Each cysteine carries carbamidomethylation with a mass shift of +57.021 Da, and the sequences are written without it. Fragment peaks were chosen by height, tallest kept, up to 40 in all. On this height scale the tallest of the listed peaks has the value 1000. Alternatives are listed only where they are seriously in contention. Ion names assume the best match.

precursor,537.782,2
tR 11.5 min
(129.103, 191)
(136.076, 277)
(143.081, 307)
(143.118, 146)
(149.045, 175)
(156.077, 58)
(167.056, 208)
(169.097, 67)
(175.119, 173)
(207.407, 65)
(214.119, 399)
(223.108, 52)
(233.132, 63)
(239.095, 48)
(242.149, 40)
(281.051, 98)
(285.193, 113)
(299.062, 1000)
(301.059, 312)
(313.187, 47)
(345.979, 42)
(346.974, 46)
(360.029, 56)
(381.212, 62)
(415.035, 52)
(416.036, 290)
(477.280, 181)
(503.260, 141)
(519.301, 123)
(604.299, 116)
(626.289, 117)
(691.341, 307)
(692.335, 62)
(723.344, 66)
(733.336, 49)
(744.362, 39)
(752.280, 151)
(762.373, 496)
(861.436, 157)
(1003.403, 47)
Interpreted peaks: y1 = 175.119 | y5 = 503.260 | y6 = 604.299 | y7 = 691.341 | y8 = 762.373 | y9 = 861.436 | b2 = 143.081 | b3 = 214.119 | b4 = 313.187 | y8-H2O = 744.362 | a4 = 285.193 | internal AAV = 242.149
ID: AAAVASTGPSSR 99%
Modifications: none
Theoretical neutral mass: 1073.5465 Da
Cleavages seen: 7 of 11
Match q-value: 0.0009
Specificity: one end was not made by the enzyme
Order not shown by the fragments: G8-S11

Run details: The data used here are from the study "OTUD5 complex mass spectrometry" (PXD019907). Source species: Homo sapiens. Conditions of this sample: strain: Hep3B; material: nuclear extract; genotype: stable Flag-OTUD5 overexpression; treatment: bait: Flag-OTUD5; medium: DMEM with 10% FBS; extract: anti-Flag M2 immunoprecipitation. enzyme=trypsin. Mass spectrometer Q Exactive HF, fragmentation HCD.